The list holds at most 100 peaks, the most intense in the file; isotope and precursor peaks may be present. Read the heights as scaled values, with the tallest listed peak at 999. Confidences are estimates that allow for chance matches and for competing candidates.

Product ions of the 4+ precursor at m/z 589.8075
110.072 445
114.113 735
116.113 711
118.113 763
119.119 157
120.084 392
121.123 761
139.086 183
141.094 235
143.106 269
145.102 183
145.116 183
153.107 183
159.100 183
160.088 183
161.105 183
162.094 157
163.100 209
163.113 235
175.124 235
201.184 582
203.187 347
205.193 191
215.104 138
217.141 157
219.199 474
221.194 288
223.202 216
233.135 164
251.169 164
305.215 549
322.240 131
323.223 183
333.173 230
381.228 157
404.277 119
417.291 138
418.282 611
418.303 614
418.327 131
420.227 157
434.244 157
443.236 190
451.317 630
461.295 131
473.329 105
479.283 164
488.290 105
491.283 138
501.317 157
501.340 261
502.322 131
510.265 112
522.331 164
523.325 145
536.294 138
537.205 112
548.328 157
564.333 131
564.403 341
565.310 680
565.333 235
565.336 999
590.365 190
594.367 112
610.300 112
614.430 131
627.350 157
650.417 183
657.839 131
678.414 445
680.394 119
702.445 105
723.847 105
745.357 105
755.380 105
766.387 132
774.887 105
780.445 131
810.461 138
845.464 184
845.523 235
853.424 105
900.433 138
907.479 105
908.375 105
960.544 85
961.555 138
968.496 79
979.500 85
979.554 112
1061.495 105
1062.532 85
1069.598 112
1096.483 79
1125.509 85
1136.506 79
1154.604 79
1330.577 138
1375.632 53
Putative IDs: {"[+304.2054]-IM[+15.9949]IMTDQDQDGSHIK[+304.2054]": 0.99}
Monoisotopic mass: 2355.2024 Da
Precursor mass error: -0.6 ppm
Intensity explained: 29%
Ions assigned: 451.317 y1; 564.403 y2; 845.523 y5; 960.544 y6; 723.847 y10^2+; 418.303 b1; 565.333 b2; 678.414 b3; 536.294 y7-NH3^2+; 657.839 y9-NH3^2+; 650.417 a3; 110.072 immonium H; 305.215 whole tag; 114.113 reporter ion; 116.113 reporter ion; 118.113 reporter ion; 119.119 reporter ion

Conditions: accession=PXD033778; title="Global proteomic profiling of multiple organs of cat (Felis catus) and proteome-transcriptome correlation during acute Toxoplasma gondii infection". In terms of species, the sample is from Felis catus. Experimental condition: time: 7 days post-infection. The proteins underwent trypsin digestion. MS used: TripleTOF 5600.